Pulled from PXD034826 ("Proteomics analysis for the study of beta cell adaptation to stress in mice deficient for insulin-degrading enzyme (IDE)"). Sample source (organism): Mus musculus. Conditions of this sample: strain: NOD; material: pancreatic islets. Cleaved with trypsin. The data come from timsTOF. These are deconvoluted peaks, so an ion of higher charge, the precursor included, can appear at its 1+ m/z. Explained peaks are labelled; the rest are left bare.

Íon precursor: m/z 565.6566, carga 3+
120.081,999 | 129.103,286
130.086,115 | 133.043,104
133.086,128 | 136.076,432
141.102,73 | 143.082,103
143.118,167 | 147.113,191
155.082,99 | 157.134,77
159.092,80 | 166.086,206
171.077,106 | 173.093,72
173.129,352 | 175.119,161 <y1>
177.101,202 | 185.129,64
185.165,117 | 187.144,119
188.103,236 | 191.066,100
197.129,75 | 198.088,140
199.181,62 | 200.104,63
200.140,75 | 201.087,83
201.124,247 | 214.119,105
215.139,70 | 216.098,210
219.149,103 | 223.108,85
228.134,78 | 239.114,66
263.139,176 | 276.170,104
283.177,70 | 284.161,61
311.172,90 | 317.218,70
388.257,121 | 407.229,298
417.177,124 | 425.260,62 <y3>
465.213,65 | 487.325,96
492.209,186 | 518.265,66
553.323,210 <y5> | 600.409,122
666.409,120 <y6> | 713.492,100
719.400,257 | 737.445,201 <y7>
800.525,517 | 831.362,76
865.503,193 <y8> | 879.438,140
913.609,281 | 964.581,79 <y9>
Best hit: (cam)-STTTIGLVQALGAHLR
Certainty: very low, 30%
Other possibilities: something unlisted [medium, 70%]